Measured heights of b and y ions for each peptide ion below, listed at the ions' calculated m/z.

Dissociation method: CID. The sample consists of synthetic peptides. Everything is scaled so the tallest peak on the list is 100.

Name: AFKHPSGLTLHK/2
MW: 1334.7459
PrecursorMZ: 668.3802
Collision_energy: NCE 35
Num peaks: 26
219.11 1 b_2+
284.17 4 y_2+
334.68 1 b_6++
347.21 3 b_3+
363.19 1 b_7++
378.22 1 y_7++
397.26 2 y_3+
426.75 2 y_8++
470.26 1 b_9++
484.27 9 b_4+
495.28 20 y_9++
498.30 5 y_4+
526.80 1 b_10++
559.33 12 y_10++
581.32 7 b_5+
595.33 18 b_11++
632.86 6 y_11++
725.37 2 b_7+
755.44 8 y_7+
838.46 4 b_8+
852.49 100 y_8+
939.50 2 b_9+
989.55 41 y_9+
1052.59 8 b_10+
1117.65 1 y_10+
1189.65 3 b_11+

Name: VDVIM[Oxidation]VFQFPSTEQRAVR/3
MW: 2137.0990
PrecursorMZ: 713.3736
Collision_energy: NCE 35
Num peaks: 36
215.10 1 b_2+
251.17 1 y_4++
274.19 1 y_2+
314.17 6 b_3+
315.20 1 y_5++
345.22 1 y_3+
379.72 1 y_6++
427.26 3 b_4+
430.24 1 y_7++
473.76 1 y_8++
501.33 1 y_4+
522.28 16 y_9++
574.29 7 b_5+
595.82 22 y_10++
629.38 1 y_5+
659.85 18 y_11++
673.36 9 b_6+
733.38 66 y_12++
758.43 1 y_6+
782.92 50 y_13++
820.43 3 b_7+
856.43 100 y_14++
859.47 1 y_7+
897.45 1 b_15++
912.97 45 y_15++
932.97 1 b_16++
946.51 1 y_8+
948.49 4 b_8+
962.51 18 y_16++
982.50 1 b_17++
1020.02 8 y_17++
1095.55 3 b_9+
1192.61 1 b_10+
1279.64 1 b_11+
1380.69 1 b_12+
1509.73 1 b_13+

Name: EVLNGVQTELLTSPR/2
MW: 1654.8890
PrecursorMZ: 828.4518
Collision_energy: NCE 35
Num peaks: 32
272.17 19 y_2+
342.20 4 b_3+
359.20 61 y_3+
408.23 1 y_7++
456.25 4 b_4+
458.76 1 y_8++
460.25 55 y_4+
513.27 5 b_5+
522.79 1 y_9++
572.32 1 y_10++
573.34 52 y_5+
600.83 1 y_11++
612.34 13 b_6+
657.85 14 y_12++
686.42 31 y_6+
714.40 34 y_13++
740.39 8 b_7+
763.93 1 y_14++
815.46 22 y_7+
841.44 2 b_8+
916.51 47 y_8+
970.48 9 b_9+
1044.57 100 y_9+
1083.57 16 b_10+
1143.64 15 y_10+
1196.65 20 b_11+
1200.66 36 y_11+
1297.70 28 b_12+
1314.70 22 y_12+
1384.73 11 b_13+
1427.79 3 y_13+
1481.78 1 b_14+

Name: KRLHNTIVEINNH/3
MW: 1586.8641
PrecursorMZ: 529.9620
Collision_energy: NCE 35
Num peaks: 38
156.08 3 y_1+
192.58 1 y_3++
249.13 1 y_4++
268.18 4 b_4++
270.12 3 y_2+
285.20 2 b_2+
325.20 11 b_5++
363.18 5 y_6++
375.72 37 b_6++
384.16 8 y_3+
398.29 1 b_3+
419.72 2 y_7++
432.26 95 b_7++
470.25 1 y_8++
481.80 62 b_8++
497.25 24 y_4+
535.35 8 b_4+
546.32 23 b_9++
595.80 1 y_10++
602.86 8 b_10++
626.29 43 y_5+
649.39 6 b_5+
652.34 2 y_11++
659.88 9 b_11++
716.90 39 b_12++
725.36 100 y_6+
730.39 4 y_12++
750.44 2 b_6+
838.44 17 y_7+
863.52 6 b_7+
939.49 4 y_8+
962.59 1 b_8+
1053.53 1 y_9+
1091.63 1 b_9+
1190.59 1 y_10+
1204.72 1 b_10+
1303.68 1 y_11+
1318.76 1 b_11+

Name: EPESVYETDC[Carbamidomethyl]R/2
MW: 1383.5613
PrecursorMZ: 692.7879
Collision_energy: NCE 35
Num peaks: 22
227.10 1 b_2+
335.15 9 y_2+
340.64 1 y_5++
356.15 1 b_3+
422.17 1 y_6++
443.18 1 b_4+
450.18 10 y_3+
515.22 1 y_8++
542.25 2 b_5+
551.22 23 y_4+
579.74 3 y_9++
628.27 6 y_10++
680.27 29 y_5+
705.31 1 b_6+
834.35 1 b_7+
843.33 100 y_6+
935.40 1 b_8+
942.40 7 y_7+
1029.43 7 y_8+
1050.43 5 b_9+
1158.47 1 y_9+
1210.46 1 b_10+

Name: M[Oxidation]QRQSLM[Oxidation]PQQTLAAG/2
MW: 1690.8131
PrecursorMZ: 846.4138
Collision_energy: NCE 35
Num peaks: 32
276.10 1 b_2+
331.20 1 y_4+
432.20 2 b_3+
432.25 2 y_5+
454.21 1 b_7++
502.74 1 b_8++
560.26 4 b_4+
560.30 4 y_6+
566.77 1 b_9++
630.79 2 b_10++
647.29 2 b_5+
681.32 9 b_11++
688.36 1 y_7+
708.87 2 y_13++
737.86 39 b_12++
760.38 14 b_6+
773.38 77 b_13++
785.42 44 y_8+
808.90 100 b_14++
907.41 60 b_7+
932.45 9 y_9+
1004.47 1 b_8+
1045.53 1 y_10+
1132.52 6 b_9+
1132.57 6 y_11+
1260.58 7 b_10+
1260.63 7 y_12+
1361.63 3 b_11+
1416.73 1 y_13+
1474.71 1 b_12+
1544.78 1 y_14+
1545.75 1 b_13+

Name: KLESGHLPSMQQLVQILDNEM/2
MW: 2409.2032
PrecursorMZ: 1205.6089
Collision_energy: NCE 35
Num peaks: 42
371.23 2 b_3+
393.14 2 y_3+
458.26 1 b_4+
508.17 4 y_4+
515.28 1 b_5+
621.25 11 y_5+
652.34 14 b_6+
725.38 5 b_13++
734.34 9 y_6+
765.43 92 b_7+
774.91 7 b_14++
838.94 22 b_15++
862.40 19 y_7+
862.48 19 b_8+
895.49 39 b_16++
948.47 2 y_16++
949.51 7 b_9+
952.03 50 b_17++
961.47 8 y_8+
976.98 2 y_17++
1009.54 78 b_18++
1020.50 3 y_18++
1066.56 25 b_19++
1074.55 10 y_9+
1080.55 21 b_10+
1085.02 4 y_19++
1131.08 54 b_20++
1141.56 37 y_20++
1208.61 4 b_11+
1330.67 4 y_11+
1336.67 24 b_12+
1449.75 37 b_13+
1461.71 3 y_12+
1548.74 100 y_13+
1548.82 100 b_14+
1645.79 63 y_14+
1676.88 35 b_15+
1758.88 10 y_15+
1789.96 37 b_16+
1895.94 2 y_16+
1903.05 4 b_17+
1952.96 2 y_17+

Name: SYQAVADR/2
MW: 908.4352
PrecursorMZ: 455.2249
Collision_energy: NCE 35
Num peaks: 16
175.12 7 y_1+
230.63 1 y_4++
251.10 41 b_2+
290.15 17 y_2+
330.18 52 y_6++
361.18 71 y_3+
379.16 33 b_3+
411.71 2 y_7++
450.20 5 b_4+
460.25 9 y_4+
531.29 100 y_5+
549.27 43 b_5+
620.30 11 b_6+
659.35 90 y_6+
735.33 3 b_7+
822.41 1 y_7+

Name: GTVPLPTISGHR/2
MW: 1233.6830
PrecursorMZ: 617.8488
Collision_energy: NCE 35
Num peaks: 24
175.12 1 y_1+
258.14 1 b_3+
312.18 1 y_2+
335.69 1 y_6++
355.20 1 b_4+
369.20 1 y_3+
384.21 18 y_7++
456.23 3 y_4+
468.28 4 b_5+
489.28 100 y_9++
538.81 12 y_10++
565.33 1 b_6+
569.32 2 y_5+
589.34 1 y_11++
666.38 1 b_7+
670.36 1 y_6+
767.42 34 y_7+
779.47 1 b_8+
866.50 1 b_9+
880.50 2 y_8+
923.52 1 b_10+
977.55 24 y_9+
1060.58 1 b_11+
1076.62 1 y_10+

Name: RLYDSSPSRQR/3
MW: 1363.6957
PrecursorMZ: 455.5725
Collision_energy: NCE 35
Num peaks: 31
152.09 1 y_2++
175.12 3 y_1+
217.13 1 b_3++
230.14 1 y_3++
270.19 1 b_2+
273.66 1 y_4++
274.64 1 b_4++
303.18 2 y_2+
318.16 1 b_5++
322.19 6 y_5++
361.68 1 b_6++
365.70 1 y_6++
409.22 100 y_7++
433.26 3 b_3+
453.72 1 b_8++
459.28 1 y_3+
466.73 1 y_8++
546.31 1 y_4+
548.26 44 y_9++
548.28 44 b_4+
595.80 6 b_10++
604.80 8 y_10++
635.31 3 b_5+
643.36 2 y_5+
722.35 3 b_6+
730.40 1 y_6+
817.43 1 y_7+
819.40 1 b_7+
906.43 1 b_8+
1062.53 1 b_9+
1095.52 1 y_9+